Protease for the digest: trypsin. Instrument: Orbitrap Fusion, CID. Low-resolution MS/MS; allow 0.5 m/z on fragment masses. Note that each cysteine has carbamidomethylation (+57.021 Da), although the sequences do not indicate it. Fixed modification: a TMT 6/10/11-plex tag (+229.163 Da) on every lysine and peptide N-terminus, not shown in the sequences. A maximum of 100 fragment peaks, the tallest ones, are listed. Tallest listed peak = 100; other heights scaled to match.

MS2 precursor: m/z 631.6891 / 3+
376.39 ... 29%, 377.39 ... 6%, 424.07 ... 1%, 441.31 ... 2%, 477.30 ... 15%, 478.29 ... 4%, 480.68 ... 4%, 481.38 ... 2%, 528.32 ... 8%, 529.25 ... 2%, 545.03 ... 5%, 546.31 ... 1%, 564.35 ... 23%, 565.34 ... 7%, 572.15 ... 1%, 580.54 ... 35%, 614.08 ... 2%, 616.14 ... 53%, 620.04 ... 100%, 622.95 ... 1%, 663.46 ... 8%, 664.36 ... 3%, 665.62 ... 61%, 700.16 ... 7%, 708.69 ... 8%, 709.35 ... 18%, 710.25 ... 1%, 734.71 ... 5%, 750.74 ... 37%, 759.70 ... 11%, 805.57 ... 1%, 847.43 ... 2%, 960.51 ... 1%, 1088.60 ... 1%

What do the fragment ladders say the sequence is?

Neutral precursor mass: 1892.045 Da, from m/z 631.6891 at charge 3+.

Here is the y series, read from the C-terminus and starting from water plus a proton (19.018):
y1 376.39: +357.37 = K(+229.16)
y2 477.30: +100.91 = T
y3 564.35: +87.05 = S
y4 663.46: +99.11 = V
y6 805.57: +142.11 = a gap consistent with A + A
End of the y ladder to MH+: 1087.48 = an unresolved gap

b series read N-terminus first; origin at a proton (1.007):
b 847.43: +846.42 = an unresolved gap
b 960.51: +113.08 = L/I
b 1088.60: +128.09 = Q

These steps get as far as [gap 846.42]LQ[gap 142.11]VSTK, leaving the gaps open. Mass does not tell L from I, so L stands for either.

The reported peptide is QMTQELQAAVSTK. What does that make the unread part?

[TMT6plex]-QMTQE weighs 846.411, for the gap of 846.42.
AA weighs 142.074, for the gap of 142.11.
Whole peptide: calculated 1892.044 Da, measured 1892.045.

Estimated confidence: high
Ion assignments: {"665.62": "b10++", "616.14": "b9++", "750.74": "b12-H2O++", "580.54": "b8++", "376.39": "y1", "564.35": "y3", "709.35": "b11++", "477.30": "y2", "759.70": "b12++ or y12-H2O++", "663.46": "y4", "565.34": "y3 M+1", "377.39": "y1 M+1", "545.03": "b7++", "478.29": "y2 M+1", "480.68": "b6++", "664.36": "y4 M+1", "847.43": "b5", "805.57": "y6", "960.51": "b6", "1088.60": "b7"}